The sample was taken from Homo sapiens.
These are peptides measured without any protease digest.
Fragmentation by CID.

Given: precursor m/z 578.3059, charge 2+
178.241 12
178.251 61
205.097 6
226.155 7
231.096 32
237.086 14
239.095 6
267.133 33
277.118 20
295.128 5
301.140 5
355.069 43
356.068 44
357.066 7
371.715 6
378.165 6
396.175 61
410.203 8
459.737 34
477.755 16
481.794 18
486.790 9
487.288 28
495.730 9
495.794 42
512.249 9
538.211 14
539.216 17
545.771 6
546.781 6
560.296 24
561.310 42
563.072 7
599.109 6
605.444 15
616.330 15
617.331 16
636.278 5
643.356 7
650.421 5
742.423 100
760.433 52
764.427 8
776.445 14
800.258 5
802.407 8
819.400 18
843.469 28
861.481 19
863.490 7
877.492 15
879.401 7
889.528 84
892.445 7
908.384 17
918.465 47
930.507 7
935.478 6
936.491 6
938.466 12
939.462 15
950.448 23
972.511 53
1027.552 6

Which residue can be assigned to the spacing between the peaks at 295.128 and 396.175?
Subtraction gives 101.047, which matches the residue mass of threonine (T) (101.048).

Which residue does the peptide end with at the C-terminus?
The residue is phenylalanine (F).

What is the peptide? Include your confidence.
EYVRLVTEF
P(correct): 99%
Competing matches: nothing close

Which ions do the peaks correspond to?
295.128 y2, 396.175 y3, 764.427 y6, 863.490 y7, 760.433 b6, 861.481 b7, 277.118 y2-H2O, 378.165 y3-H2O, 643.356 b5-H2O, 742.423 b6-H2O, 371.715 b6-H2O++, 843.469 b7-H2O, 972.511 b8-H2O
Apparently also in the isolation window: KPKGFAFITF (2+, m/z 578.33): 226.155 b2, 267.133 y2, 776.445 b7, 802.407 y7, 889.528 b8, 930.507 y8, 1027.552 y9